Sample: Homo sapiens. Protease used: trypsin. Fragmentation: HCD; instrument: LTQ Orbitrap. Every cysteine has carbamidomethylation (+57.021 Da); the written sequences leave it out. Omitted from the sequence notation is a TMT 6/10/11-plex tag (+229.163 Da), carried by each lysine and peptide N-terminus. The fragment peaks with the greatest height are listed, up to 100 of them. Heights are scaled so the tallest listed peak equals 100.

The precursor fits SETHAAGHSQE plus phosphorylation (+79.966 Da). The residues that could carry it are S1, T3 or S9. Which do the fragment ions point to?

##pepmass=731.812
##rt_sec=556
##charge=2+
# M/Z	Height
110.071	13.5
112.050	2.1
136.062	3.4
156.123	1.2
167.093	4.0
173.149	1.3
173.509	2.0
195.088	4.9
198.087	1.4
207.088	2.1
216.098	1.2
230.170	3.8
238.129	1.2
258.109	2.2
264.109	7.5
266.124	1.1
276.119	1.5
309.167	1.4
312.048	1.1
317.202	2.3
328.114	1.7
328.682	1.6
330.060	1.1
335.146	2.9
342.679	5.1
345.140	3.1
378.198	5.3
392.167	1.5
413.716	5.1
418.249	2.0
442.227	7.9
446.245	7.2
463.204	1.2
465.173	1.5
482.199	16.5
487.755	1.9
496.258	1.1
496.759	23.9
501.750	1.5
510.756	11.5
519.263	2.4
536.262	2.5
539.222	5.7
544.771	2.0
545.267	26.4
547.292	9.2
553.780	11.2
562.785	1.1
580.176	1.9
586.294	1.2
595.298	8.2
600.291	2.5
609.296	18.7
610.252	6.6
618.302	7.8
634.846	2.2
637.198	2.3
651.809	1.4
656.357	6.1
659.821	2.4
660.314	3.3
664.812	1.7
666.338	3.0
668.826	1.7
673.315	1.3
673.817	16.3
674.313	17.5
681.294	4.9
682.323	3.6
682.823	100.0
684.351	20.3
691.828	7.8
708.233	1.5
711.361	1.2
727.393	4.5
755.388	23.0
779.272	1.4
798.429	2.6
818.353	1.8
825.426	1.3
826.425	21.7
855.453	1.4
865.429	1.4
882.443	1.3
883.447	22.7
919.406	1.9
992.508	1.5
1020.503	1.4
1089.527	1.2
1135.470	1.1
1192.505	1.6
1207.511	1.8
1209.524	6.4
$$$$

S9 carries the modification: SETHAAGHS(ph)QE. What is seen for b_5 at 755.388, b_6 at 826.425 and b_7 at 883.447 fits S9 and does not fit T3. Supporting ion data: b_5 at 755.388, b_6 at 826.425 and b_7 at 883.447. Fit: S9, not S1.

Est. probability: 0.99
Interpreted peaks: 110.071 immonium H | 167.093 int(GH-CO) | 195.088 int(GH) | 230.170 whole tag | 258.109 y_2-H2O | 266.124 int(AGH) | 276.119 y_2 | 317.202 b_1 | 345.140 y_3-H3PO4 | 378.198 b_5++ | 413.716 b_6++ | 418.249 a_2 | 442.227 b_7++ | 446.245 b_2 | 482.199 y_4-H3PO4 | 501.750 b_8-H2O++ | 510.756 b_8++ | 539.222 y_5-H3PO4 | 545.267 b_9-H3PO4++ | 547.292 b_3 | 580.176 y_4 | 609.296 b_10-H3PO4++ | 610.252 y_6-H3PO4 | 637.198 y_5 | 656.357 a_4 | 666.338 b_4-H2O | 681.294 y_7-H3PO4 | 682.823 precursor-H3PO4++ | 684.351 b_4 | 708.233 y_6 | 727.393 a_5 | 755.388 b_5 | 779.272 y_7 | 798.429 a_6 | 818.353 y_8-H3PO4 | 826.425 b_6 | 855.453 a_7 | 865.429 b_7-H2O | 883.447 b_7 | 919.406 y_9-H3PO4 | 992.508 a_8 | 1020.503 b_8 | 1089.527 b_9-H3PO4